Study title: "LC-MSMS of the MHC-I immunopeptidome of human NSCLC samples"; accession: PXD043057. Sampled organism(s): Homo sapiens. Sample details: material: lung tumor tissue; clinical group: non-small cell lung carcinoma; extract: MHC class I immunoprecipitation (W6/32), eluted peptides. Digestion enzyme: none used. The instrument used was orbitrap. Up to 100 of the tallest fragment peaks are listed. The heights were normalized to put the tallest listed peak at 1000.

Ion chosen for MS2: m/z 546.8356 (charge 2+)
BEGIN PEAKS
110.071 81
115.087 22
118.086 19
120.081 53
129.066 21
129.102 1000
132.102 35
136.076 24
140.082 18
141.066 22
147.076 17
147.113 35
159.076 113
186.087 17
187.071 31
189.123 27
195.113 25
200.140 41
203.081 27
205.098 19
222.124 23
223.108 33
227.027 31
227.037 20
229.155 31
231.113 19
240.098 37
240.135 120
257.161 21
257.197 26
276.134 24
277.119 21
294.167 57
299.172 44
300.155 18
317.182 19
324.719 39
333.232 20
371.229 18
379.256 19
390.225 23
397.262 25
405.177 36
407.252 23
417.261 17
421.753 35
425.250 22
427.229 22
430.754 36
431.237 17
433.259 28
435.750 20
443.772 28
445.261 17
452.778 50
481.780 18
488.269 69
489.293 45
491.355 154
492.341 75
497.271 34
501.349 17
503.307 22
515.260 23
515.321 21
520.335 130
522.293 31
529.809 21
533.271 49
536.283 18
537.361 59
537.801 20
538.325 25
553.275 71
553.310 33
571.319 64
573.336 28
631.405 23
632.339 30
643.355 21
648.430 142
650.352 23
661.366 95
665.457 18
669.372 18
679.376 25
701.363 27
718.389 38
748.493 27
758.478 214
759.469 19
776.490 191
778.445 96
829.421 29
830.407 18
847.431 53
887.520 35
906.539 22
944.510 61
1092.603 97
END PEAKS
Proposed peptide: HRIIKQQGL
ID confidence: confident
Elemental formula: C48H85N17O12
Precursor error: +0.3 ppm
Matched intensity: 28%
Source protein: Growth factor receptor-bound protein 10 (GRB10, Q13322)
Protein's organism: Homo sapiens
Observed mass: 1091.657 Da
Residues the ladder does not order: H1-R2
Annotated peaks: {"imm. H": 110.071, "y1": 132.102, "y2": 189.123, "b2": 294.167, "y3-18": 299.172, "y3-17": 300.155, "y3": 317.182, "b5^2+": 324.719, "a3": 379.256, "b3-17": 390.225, "b3": 407.252, "y4-18": 427.229, "b7-18^2+": 443.772, "b7^2+": 452.778, "a4": 492.341, "b4-17": 503.307, "b4": 520.335, "prec-17^2+": 538.325, "y5": 573.336, "b5-17": 631.405, "b5": 648.430, "a6": 748.493, "b6-18": 758.478, "b6-17": 759.469, "b6": 776.490, "b7-17": 887.520}
Likely co-fragmented peptide: DAKKQFEKV, charge 2, m/z 546.81; its peaks: y1 118.086, b2 187.071, y4 522.293, b5 571.319, y5 650.352, b6 718.389, y6 778.445, b7 847.431, y7 906.539